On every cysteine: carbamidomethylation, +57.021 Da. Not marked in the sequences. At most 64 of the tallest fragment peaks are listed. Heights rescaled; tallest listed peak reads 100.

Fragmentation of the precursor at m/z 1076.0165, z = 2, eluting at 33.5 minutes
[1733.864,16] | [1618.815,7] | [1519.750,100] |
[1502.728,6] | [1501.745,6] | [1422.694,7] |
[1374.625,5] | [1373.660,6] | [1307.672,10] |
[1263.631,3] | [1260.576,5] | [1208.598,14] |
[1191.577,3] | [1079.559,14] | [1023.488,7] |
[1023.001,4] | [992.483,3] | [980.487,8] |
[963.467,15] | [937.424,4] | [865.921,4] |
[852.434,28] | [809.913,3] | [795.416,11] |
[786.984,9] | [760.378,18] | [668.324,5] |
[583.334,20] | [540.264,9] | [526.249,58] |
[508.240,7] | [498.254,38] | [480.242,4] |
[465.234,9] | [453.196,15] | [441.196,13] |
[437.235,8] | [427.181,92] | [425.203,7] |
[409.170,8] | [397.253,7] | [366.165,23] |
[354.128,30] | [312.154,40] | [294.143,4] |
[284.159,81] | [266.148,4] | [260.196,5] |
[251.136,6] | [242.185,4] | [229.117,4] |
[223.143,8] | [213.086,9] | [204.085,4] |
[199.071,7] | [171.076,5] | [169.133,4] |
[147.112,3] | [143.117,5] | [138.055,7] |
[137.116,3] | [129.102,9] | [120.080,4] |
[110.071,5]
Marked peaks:
* 110.071 = imm. H
* 129.102 = y1-H2O
* 147.112 = y1
* 242.185 = y2-H2O
* 260.196 = y2
* 312.154 = internal DVP
* 397.253 = y3
* 427.181 = internal DVPD
* 441.196 = internal PDVE
* 540.264 = internal PDVEV
* 583.334 = y4
* 668.324 = internal PDVEVQ
* 760.378 = y13++
* 795.416 = y6
* 809.913 = y14++
* 852.434 = y7
* 963.467 = y8-NH3
* 980.487 = y8
* 1079.559 = y9
* 1191.577 = y10-NH3
* 1208.598 = y10
* 1307.672 = y11
* 1422.694 = y12
* 1501.745 = y13-H2O
* 1502.728 = y13-NH3
* 1519.750 = y13
* 1618.815 = y14
Proposed sequence: (+42.01)-M(+15.99)DIDVPDVEVQGPDWHLK (probable)
Modifications: acetylation on the N-terminus and oxidation on M1
Formula: C95H143N23O32S
Monoisotopic mass: 2149.9990 Da
Mass error: +9.0 ppm
Bond coverage: 13 of 17
Protein: Neuroblast differentiation-associated protein AHNAK (AHNAK, Q09666)
Observed mass: 2150.018 Da
Order taken from the database: M1-D4, P13-D14

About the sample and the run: The sample derives from Homo sapiens. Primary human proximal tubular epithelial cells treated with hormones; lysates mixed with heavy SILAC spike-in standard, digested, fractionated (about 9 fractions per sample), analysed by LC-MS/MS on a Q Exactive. Conditions of this sample: material: primary proximal tubular epithelial cells; method: SILAC spike-in (heavy reference), Q Exactive. Method used for fragmentation: HCD.